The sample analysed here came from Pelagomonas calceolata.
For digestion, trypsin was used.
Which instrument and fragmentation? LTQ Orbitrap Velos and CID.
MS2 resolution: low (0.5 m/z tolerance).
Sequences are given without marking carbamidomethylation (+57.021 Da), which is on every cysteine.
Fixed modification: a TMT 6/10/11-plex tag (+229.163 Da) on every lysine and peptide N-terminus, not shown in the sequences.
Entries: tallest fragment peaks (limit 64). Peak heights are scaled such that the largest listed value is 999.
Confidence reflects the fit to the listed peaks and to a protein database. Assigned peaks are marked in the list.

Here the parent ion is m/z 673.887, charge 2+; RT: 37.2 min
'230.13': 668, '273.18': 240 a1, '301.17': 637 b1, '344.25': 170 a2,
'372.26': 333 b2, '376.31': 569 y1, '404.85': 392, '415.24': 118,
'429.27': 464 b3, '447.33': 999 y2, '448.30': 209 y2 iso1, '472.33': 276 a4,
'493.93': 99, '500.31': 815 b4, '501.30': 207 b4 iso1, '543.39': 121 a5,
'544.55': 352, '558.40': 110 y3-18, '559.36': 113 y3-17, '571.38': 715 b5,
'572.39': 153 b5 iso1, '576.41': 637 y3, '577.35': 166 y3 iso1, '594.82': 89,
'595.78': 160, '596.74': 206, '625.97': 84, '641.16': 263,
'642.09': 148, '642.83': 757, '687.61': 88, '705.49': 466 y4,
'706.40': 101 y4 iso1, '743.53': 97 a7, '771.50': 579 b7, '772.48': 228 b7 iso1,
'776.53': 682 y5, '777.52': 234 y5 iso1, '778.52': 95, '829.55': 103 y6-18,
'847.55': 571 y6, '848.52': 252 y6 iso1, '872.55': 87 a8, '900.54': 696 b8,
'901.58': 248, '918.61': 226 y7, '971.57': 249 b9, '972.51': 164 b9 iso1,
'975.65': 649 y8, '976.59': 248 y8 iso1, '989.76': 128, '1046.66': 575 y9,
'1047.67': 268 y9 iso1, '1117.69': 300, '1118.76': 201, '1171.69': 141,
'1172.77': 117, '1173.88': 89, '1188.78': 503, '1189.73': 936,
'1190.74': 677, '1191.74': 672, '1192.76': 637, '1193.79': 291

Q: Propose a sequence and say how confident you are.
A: AAGAAAEEAK, 0.99

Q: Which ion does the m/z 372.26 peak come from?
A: For m/z 372.26, the assignment is b2: the first 2 residues (AA), charge 1+.